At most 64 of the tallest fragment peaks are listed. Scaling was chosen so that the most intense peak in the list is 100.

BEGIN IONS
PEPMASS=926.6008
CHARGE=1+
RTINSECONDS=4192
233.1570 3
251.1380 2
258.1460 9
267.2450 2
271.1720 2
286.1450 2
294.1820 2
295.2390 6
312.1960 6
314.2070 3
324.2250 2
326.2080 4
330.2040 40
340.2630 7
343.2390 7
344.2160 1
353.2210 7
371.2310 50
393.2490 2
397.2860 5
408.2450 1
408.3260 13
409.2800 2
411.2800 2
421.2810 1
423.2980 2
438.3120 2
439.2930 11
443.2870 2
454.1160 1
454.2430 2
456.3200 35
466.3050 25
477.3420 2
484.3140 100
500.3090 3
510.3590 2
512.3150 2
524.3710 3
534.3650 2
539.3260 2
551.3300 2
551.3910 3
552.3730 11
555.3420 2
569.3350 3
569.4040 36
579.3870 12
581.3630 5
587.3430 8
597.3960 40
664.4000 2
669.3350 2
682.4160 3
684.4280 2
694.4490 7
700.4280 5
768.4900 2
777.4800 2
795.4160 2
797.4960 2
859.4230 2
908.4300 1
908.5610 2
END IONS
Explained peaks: y3 +PTI = 330.2040, y4 +L = 443.2870, y5 +G = 500.3090, y6 +S = 587.3430, y7 +I = 700.4280, b3 +LLI = 340.2630, b5 +SG = 484.3140, b6 +L = 597.3960, b7 +P = 694.4490, y3-H2O = 312.1960, y6-H2O = 569.3350, y7-H2O = 682.4160, b4-H2O = 409.2800, b5-H2O = 466.3050, b6-H2O = 579.3870, b8-H2O = 777.4800, a5 = 456.3200, a6 = 569.4040, ISG internal = 258.1460, LIS internal = 314.2070, LISG internal = 371.2310
Matches: {"LLISGLPTI": "near certain"}
Molecular formula: C44H79N9O12; Intensity explained: 75%; Source protein: E3 ubiquitin-protein ligase HUWE1 (HUWE1, Q7Z6Z7); Location: 4249-4257; Organism: Homo sapiens; Precursor neutral mass: 925.594 Da; Order taken from the database: T8-I9

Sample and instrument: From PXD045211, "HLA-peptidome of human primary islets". The biological material was derived from Homo sapiens. Experimental condition: material: pancreatic islets; clinical group: non-diabetic donor; treatment: none (untreated); extract: HLA class I-bound peptides (W6/32 immunoprecipitation). There was no protease digestion in this experiment. MS used: timsTOF SCP.